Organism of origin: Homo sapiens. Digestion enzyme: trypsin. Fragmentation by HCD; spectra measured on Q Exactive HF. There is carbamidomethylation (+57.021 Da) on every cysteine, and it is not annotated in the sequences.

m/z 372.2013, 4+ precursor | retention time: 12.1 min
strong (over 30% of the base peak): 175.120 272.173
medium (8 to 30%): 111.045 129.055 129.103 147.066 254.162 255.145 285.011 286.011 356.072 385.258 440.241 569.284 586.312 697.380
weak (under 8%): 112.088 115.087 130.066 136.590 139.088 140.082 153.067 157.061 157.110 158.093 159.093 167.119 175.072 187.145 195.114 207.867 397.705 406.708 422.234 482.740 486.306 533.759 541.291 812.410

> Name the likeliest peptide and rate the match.
RPWEKN[Deamidated]STTLPR 99%

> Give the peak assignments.
Imm-R-NH3 = 112.088 | y_2++ = 136.590 | y_1-H2O = 157.110 | y_1-NH3 = 158.093 | Imm-W = 159.093 | y_1 = 175.120 | b_2 = 254.162 | y_2-NH3 = 255.145 | y_2 = 272.173 | y_3 = 385.258 | b_6-H2O++ = 397.705 | b_6++ = 406.708 | b_3-H2O = 422.234 | b_3 = 440.241 | y_4 = 486.306 | a_4 = 541.291 | b_4 = 569.284 | b_5 = 697.380 | b_6 = 812.410

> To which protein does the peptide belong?
Vasodilator-stimulated phosphoprotein (VASP, P50552), residues 308 to 319.

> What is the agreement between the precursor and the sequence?
theoretical_mz=372.2007; error=+1.7 ppm.